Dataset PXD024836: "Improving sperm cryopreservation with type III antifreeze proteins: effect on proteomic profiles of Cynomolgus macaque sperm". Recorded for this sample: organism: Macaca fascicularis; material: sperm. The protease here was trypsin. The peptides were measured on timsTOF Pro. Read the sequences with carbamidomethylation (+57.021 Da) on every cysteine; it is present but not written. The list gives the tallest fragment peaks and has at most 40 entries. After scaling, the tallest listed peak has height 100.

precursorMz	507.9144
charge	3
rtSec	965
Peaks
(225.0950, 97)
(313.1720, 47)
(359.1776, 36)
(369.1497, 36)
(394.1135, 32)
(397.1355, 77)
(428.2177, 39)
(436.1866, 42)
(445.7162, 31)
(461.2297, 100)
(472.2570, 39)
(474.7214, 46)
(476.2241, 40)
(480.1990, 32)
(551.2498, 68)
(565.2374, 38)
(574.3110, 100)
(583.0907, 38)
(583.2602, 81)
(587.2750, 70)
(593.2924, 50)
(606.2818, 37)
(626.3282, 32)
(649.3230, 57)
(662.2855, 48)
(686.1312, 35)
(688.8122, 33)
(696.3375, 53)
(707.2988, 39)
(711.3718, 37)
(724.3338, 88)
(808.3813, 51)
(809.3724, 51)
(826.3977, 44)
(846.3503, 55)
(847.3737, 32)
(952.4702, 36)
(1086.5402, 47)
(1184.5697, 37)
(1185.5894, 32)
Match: SHPNFLDHINAEK
Assignment confidence: 0.99
Calculated monoisotopic mass: 1520.7372 Da
Intensity explained: 51%
Cleavages seen: 7 of 12
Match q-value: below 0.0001
Observed mass: 1520.721 Da
Residues whose order the peaks leave open: S1-H2, P3-N4, N10-K13
Assignments:
| m/z | ion |
|---|---|
| 461.2297 | y4 |
| 574.3110 | y5 |
| 711.3718 | y6 |
| 826.3977 | y7 |
| 1086.5402 | y9 |
| 649.3230 | y11(2+) |
| 225.0950 | b2 |
| 436.1866 | b4 |
| 583.2602 | b5 |
| 696.3375 | b6 |
| 474.7214 | b8(2+) |
| 808.3813 | y7-18 |
| 809.3724 | y7-17 |
| 565.2374 | b5-18 |
| 587.2750 | internal-PNFLD |
| 724.3338 | internal-PNFLDH |